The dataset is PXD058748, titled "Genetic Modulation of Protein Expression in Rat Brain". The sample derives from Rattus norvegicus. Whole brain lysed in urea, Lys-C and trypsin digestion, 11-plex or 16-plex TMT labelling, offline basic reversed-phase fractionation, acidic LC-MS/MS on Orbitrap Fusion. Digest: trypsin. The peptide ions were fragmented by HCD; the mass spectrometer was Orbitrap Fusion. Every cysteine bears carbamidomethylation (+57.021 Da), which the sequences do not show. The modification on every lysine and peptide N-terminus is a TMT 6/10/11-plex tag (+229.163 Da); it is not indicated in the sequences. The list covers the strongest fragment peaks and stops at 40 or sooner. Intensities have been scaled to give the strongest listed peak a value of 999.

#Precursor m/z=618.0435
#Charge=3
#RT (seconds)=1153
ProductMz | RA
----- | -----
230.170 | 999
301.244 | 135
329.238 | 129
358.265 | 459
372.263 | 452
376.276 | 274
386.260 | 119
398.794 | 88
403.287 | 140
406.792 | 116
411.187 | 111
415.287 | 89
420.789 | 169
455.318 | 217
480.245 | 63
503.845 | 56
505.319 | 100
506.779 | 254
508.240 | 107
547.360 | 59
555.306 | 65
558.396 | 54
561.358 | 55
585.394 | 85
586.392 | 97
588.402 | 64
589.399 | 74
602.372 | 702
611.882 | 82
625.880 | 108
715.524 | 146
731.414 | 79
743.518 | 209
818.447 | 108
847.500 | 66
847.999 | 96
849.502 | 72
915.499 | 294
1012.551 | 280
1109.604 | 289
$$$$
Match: VGKPPPSEPEK
Confidence: high, 99%
Calculated mass: 1851.1074 Da
Precursor error: +0.7 ppm
Intensity explained: 83%
Organism: Rattus norvegicus
Neutral mass: 1851.109 Da
Residues whose order the peaks leave open: none
Interpreted peaks: y_1 (376.276) | y_2 (505.319) | y_3 (602.372) | y_4 (731.414) | y_5 (818.447) | y_6 (915.499) | y_7 (1012.551) | y_7^2 (506.779) | y_8 (1109.604) | y_8^2 (555.306) | b_1 (329.238) | b_2 (386.260) | b_3 (743.518) | b_3^2 (372.263) | b_4^2 (420.789) | b_7^2 (561.358) | b_8^2 (625.880) | a_1 (301.244) | a_2 (358.265) | a_3 (715.524) | int PPSE (411.187) | int GK (415.287) | int KP (455.318) | int PPPSE (508.240) | whole tag (230.170)